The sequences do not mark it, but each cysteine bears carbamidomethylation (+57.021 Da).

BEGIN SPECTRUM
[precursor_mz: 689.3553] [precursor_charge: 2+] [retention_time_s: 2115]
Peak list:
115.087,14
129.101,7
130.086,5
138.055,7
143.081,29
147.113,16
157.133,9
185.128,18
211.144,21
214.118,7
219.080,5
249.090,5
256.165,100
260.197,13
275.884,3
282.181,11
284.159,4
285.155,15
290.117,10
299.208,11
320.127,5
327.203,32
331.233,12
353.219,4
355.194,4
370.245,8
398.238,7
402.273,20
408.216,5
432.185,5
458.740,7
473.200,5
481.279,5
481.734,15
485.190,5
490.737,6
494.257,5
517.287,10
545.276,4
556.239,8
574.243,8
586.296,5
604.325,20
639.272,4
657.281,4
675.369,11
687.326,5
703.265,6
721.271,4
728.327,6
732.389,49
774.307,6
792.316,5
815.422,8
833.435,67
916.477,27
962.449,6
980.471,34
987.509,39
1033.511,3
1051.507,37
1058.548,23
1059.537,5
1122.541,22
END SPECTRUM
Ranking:
* AALAAM[+15.9949]TGASDAAIK	99%
PTMs: oxidation on M6
Monoisotopic mass: 1376.6970 Da
Share of listed intensity explained: 80%
Cleavages seen: 12 of 14
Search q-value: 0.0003
Neutral mass: 1376.696 Da
Labelled peaks: 115.09 [a2], 129.10 [y1-H2O], 130.09 [y1-NH3], 143.08 [b2], 147.11 [y1], 157.13 [internal-AL-CO], 185.13 [internal-AL], 219.08 [internal-AM[+15.9949]], 249.09 [internal-M[+15.9949]T], 256.17 [b3], 260.20 [y2], 290.12 [internal-AAM[+15.9949]], 299.21 [a4], 320.13 [internal-AM[+15.9949]T], 327.20 [b4], 331.23 [y3], 370.25 [a5], 398.24 [b5], 402.27 [y4], 408.22 [y9-H2O²⁺], 458.74 [y10-CH4SO²⁺], 481.28 [b6-CH4SO], 481.73 [y10-H2O²⁺], 490.74 [y10²⁺], 545.28 [b6], 604.33 [y6], 675.37 [y7], 732.39 [y8], 815.42 [y9-H2O], 833.44 [y9], 916.48 [y10-CH4SO], 962.45 [y10-H2O], 980.47 [y10], 987.51 [y11-CH4SO], 1033.51 [y11-H2O], 1051.51 [y11], 1058.55 [y12-CH4SO], 1122.54 [y12]

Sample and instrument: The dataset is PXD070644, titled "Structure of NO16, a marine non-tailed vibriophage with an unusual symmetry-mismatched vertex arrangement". The study's record names Vibrio anguillarum and Elsinorevirus NO16. Experimental condition: strain: NO16; material: purified virions; extract: S-Trap trypsin digestion; genome: MH730557. The proteins underwent trypsin digestion. Acquisition: HCD on Orbitrap Exploris 240.